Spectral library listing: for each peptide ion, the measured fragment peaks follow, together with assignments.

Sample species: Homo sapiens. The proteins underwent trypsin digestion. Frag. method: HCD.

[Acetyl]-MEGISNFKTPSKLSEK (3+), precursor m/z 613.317
102.055 58 imm. E
104.053 71 imm. M
110.071 18
120.081 27 imm. F
129.102 100 y1-H2O
130.065 15
130.086 18 y1-NH3
132.081 16
136.075 41
143.118 12
146.063 93 a1
147.113 32 y1
159.091 22
174.058 60 b1
175.119 20
187.071 12 EG internal
187.086 28
198.087 12
201.123 12 IS internal
204.134 17
230.128 24 y4-NH3²⁺
258.123 28
258.144 16 y2-H2O
303.100 16 b2
360.122 24 b3
363.187 21 y3
456.760 31
476.269 12 y4
485.272 24
516.313 14
645.355 21
683.371 34 y12²⁺
686.360 13
768.424 41 y14²⁺
788.450 35 y7
793.396 16
823.940 20 y15-H2O²⁺
832.945 37 y15²⁺
889.498 25 y8
969.535 42
Certainty: very high, 99%

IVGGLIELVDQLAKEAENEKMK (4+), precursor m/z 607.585
110.072 8
120.081 43
127.086 10
129.102 34 y1-H2O
173.128 47
175.090 10
175.118 13
185.165 100 a2
201.123 19
213.160 33 b2
214.118 8 VGG internal
215.139 14 IE-CO internal
228.134 46 GGL internal
243.133 19 IE internal
244.091 10 DQ internal
278.152 10 y2
299.207 12 a4
313.223 14 LAK internal
327.203 12 b4
341.217 15 GGLI internal
357.175 13 DQL internal
440.285 9 b5
451.230 15
513.315 10
564.313 18
614.364 19
679.342 17
682.417 10 b7
709.872 13 y12²⁺
767.380 27 y13²⁺
780.388 27
816.917 28 y14²⁺
817.416 30 y14²⁺ 13C
873.458 38 y15²⁺
928.980 13 y16-H2O²⁺
929.477 18 y16-NH3²⁺
937.979 58 y16²⁺
978.446 12 y8
994.518 18 y17²⁺
1177.584 10 y10
Certainty: very high, 99%

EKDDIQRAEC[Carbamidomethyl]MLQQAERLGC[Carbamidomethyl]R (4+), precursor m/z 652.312
101.071 16 imm. Q
102.055 11 a1
110.072 21
112.087 6 imm. R-NH3
120.081 28
129.102 100
133.043 6 imm. C(cam)
136.076 13
147.113 7
175.119 23 y1
201.123 7
222.124 12
235.107 16
240.134 21 b2-H2O
318.178 7
331.182 6 y5²⁺
355.071 6
355.161 6 b3-H2O
391.159 7
462.197 6
470.186 9 b4-H2O
505.257 6 y4
559.280 7 y9²⁺
615.823 10 y10²⁺
626.632 6 y15³⁺
669.320 14 y16³⁺
681.342 8 y11²⁺
707.016 21 y17³⁺
717.368 14
732.389 13
745.357 21 y18³⁺
761.355 11 y12²⁺
778.025 7
783.700 45 y19³⁺
826.381 6
844.408 7 y7-NH3
845.480 7
850.420 11
861.396 9 y14²⁺
916.513 9
Certainty: very high, 99%